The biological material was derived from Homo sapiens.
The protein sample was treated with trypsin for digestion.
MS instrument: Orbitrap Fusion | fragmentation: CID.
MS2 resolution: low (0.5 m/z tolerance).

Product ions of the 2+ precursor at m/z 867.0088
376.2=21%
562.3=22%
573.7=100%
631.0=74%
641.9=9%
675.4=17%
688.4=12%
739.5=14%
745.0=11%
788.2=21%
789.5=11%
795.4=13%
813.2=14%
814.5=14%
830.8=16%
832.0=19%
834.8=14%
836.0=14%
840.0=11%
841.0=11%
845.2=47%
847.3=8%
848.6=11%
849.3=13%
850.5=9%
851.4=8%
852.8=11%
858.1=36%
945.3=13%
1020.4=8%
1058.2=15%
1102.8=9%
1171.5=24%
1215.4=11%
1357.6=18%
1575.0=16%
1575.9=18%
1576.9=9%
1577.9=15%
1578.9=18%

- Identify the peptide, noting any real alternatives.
  (ac)-TTLDDK(tmt)LLGEK(tmt)
Certainty: high

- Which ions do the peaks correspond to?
  573.7 is y6^2, 631.0 is y7^2, 858.1 is p-18^2, 1171.5 is b8, 562.3 is y3, 788.2 is y5, 376.2 is y1, 1357.6 is b10, 675.4 is y4, 795.4 is y10^2, 945.3 is b6, 688.4 is y8^2, 745.0 is y9^2

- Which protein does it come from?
  Phosducin-like protein (PDCL, Q13371), residues 2 to 12.